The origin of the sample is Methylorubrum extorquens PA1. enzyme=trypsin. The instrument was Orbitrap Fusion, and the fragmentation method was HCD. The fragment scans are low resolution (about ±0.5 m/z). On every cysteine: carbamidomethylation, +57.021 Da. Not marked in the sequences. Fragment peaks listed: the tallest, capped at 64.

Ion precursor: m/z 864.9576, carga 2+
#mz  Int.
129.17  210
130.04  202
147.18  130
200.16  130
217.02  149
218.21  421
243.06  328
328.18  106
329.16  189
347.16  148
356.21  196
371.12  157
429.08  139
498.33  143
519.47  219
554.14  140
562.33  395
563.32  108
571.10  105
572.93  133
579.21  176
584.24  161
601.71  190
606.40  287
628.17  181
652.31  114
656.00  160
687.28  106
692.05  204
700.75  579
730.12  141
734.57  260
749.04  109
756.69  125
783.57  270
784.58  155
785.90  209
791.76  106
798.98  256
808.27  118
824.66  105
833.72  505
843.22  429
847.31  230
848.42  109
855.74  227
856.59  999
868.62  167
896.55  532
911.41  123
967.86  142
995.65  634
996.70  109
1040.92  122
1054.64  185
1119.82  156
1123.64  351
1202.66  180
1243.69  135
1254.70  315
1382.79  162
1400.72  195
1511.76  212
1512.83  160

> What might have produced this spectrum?
1. REALNAQIVQMQEAK | 0.99

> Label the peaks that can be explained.
129.17 -> a1 or y1-H2O, 147.18 -> y1, 200.16 -> y2-H2O, 218.21 -> y2, 329.16 -> a3 or y3-H2O, 347.16 -> y3, 498.33 -> b9++, 562.33 -> b10++, 584.24 -> b5, 606.40 -> y5, 692.05 -> b12++, 756.69 -> b13++, 783.57 -> b7, 784.58 -> b7 13C, 833.72 -> y7, 896.55 -> b8, 995.65 -> b9, 996.70 -> b9 13C, 1123.64 -> b10, 1254.70 -> b11, 1382.79 -> b12, 1511.76 -> b13, 1512.83 -> b13 13C

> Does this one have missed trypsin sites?
The chain stayed uncut after R1, which makes 1.